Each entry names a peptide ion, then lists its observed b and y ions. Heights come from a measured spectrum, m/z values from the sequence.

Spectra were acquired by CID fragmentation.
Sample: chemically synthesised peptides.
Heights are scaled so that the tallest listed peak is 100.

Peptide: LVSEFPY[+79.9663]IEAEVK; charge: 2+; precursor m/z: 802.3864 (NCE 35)
300.192 1 b3
429.234 5 b4
446.261 1 y4
575.304 2 y5
576.303 13 b5
588.273 27 y9²⁺
652.794 1 y10²⁺
673.356 1 b6
688.388 2 y6
696.310 27 y11²⁺
745.844 3 y12²⁺
931.417 3 y7
1028.470 100 y8
1029.469 26 b8
1158.512 2 b9
1175.538 42 y9
1304.581 2 y10
1358.592 2 b11
1391.613 10 y11
1457.660 1 b12

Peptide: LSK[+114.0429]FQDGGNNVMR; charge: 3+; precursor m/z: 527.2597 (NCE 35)
175.119 10 y1
201.123 12 b2
260.139 2 y4²⁺
295.668 3 b4²⁺
306.159 32 y2
317.160 4 y5²⁺
345.671 6 y6²⁺
359.698 9 b5²⁺
374.182 10 y7²⁺
405.228 27 y3
417.211 21 b6²⁺
431.695 13 y8²⁺
443.261 13 b3
445.722 10 b7²⁺
474.233 8 b8²⁺
495.725 15 y9²⁺
519.271 30 y4
569.259 15 y10²⁺
588.276 12 b10²⁺
590.330 10 b4
633.314 18 y5
637.810 21 b11²⁺
690.335 100 y6
703.330 7 b12²⁺
718.388 13 b5
733.844 35 y12²⁺
747.357 18 y7
833.415 8 b6
862.384 17 y8
890.437 3 b7
947.458 3 b8

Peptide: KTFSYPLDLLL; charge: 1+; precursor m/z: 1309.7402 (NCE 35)
627.314 15 b5
683.434 21 y6
724.366 2 b6
837.451 9 b7
846.497 8 y7
933.529 1 y8
952.477 50 b8
1065.562 44 b9
1080.598 1 y9
1178.646 100 b10
1181.645 2 y10

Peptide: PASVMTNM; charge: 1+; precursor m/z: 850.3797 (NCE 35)
256.129 9 b3
264.101 9 y2
355.198 35 b4
365.149 17 y3
486.238 89 b5
496.189 43 y4
587.286 64 b6
595.258 31 y5
682.290 27 y6
701.329 100 b7
753.327 9 y7

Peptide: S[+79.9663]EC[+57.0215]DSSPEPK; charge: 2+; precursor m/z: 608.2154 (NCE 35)
244.166 71 y2
297.048 12 b2
373.208 8 y3
457.079 28 b3
460.195 22 y8²⁺
470.261 100 y4
524.716 12 y9²⁺
557.293 87 y5
572.106 27 b4
644.325 43 y6
659.138 52 b5
746.170 18 b6
759.352 59 y7
843.223 18 b7
919.383 43 y8
972.265 48 b8
1069.318 5 b9

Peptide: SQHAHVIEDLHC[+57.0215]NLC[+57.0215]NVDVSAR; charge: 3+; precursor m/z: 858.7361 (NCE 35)
274.145 1 y5²⁺
333.188 6 y3
353.157 5 b3
380.701 2 y7²⁺
387.206 2 b7²⁺
424.194 7 b4
432.257 26 y4
509.241 2 b9²⁺
517.258 1 y9²⁺
547.283 10 y5
561.253 7 b5
565.783 2 b10²⁺
574.280 1 y10²⁺
634.313 7 b11²⁺
646.352 5 y6
654.295 5 y11²⁺
660.321 13 b6
714.328 12 b12²⁺
722.825 23 y12²⁺
760.395 11 y7
771.349 18 b13²⁺
773.405 21 b7
779.367 100 y13²⁺
827.891 19 b14²⁺
836.880 20 y14²⁺
901.401 11 y15²⁺
902.448 11 b8
907.907 4 b15²⁺
920.425 28 y8
957.943 27 y16²⁺
964.928 9 b16²⁺
1007.478 19 y17²⁺
1014.462 11 b17²⁺
1017.475 60 b9
1033.510 12 y9
1071.976 17 b18²⁺
1076.007 55 y18²⁺
1111.526 31 y19²⁺
1121.510 11 b19²⁺
1130.559 17 b10
1147.552 23 y10
1180.055 22 y20²⁺
1200.545 5 b21²⁺
1244.084 1 y21²⁺
1267.618 7 b11
1307.583 29 y11
1444.642 4 y12
1557.726 2 y13

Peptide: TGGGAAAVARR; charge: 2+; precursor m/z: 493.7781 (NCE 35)
159.076 7 b2
175.119 84 y1
216.098 7 b3
273.119 19 b4
286.685 12 y5²⁺
322.204 16 y6²⁺
331.220 14 y2
344.156 26 b5
357.722 19 y7²⁺
386.233 28 y8²⁺
402.257 35 y3
406.722 12 b10²⁺
415.194 77 b6
443.254 44 y10²⁺
486.231 35 b7
501.326 16 y4
572.363 26 y5
585.299 16 b8
643.400 23 y6
656.336 5 b9
714.437 23 y7
812.437 100 b10

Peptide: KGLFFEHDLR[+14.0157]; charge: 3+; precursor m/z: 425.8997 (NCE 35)
189.135 2 y1
277.656 20 y4²⁺
302.219 31 y2
342.177 1 y5²⁺
415.711 6 y6²⁺
417.246 14 y3
430.227 4 b7²⁺
446.276 2 b4
487.740 13 b8²⁺
489.246 17 y7²⁺
545.788 11 y8²⁺
554.305 11 y4
574.298 100 y9²⁺
593.345 2 b5
683.347 4 y5
722.387 3 b6
830.416 3 y6
977.484 1 y7

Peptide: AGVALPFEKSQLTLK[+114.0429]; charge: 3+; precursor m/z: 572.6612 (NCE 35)
228.134 6 b3
261.156 13 y1
294.689 1 y4²⁺
299.171 8 b4
374.240 7 y2
402.235 2 y6²⁺
412.255 16 b5
457.261 3 b9²⁺
466.282 4 y7²⁺
475.287 7 y3
500.777 3 b10²⁺
509.308 3 b6
564.806 9 b11²⁺
588.372 5 y4
604.338 2 y9²⁺
621.348 4 b12²⁺
652.864 100 y10²⁺
656.377 3 b7
671.872 4 b13²⁺
709.406 35 y11²⁺
716.430 2 y5
728.414 11 b14²⁺
744.925 43 y12²⁺
785.419 4 b8
794.459 11 y13²⁺
803.462 2 y6
822.970 6 y14²⁺
931.557 2 y7

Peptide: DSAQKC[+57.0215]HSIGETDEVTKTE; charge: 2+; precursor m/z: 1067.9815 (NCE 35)
377.203 5 y3
402.162 3 b4
478.251 10 y4
577.319 5 y5
690.288 7 b6
706.362 17 y6
715.304 3 b13²⁺
779.826 2 b14²⁺
803.357 2 y14²⁺
821.389 7 y7
827.346 15 b7
829.360 11 b15²⁺
867.404 8 y15²⁺
879.884 12 b16²⁺
914.378 10 b8
922.436 20 y8
931.433 2 y16²⁺
943.931 42 b17²⁺
966.952 13 y17²⁺
994.455 30 b18²⁺
1010.468 100 y18²⁺
1027.463 29 b9
1051.479 8 y9
1084.484 2 b10
1108.500 27 y10
1213.527 17 b11
1221.584 9 y11
1308.617 23 y12
1314.574 8 b12
1429.601 34 b13
1445.675 14 y13
1558.644 11 b14
1605.706 11 y14
1657.712 23 b15
1733.801 3 y15
1758.760 7 b16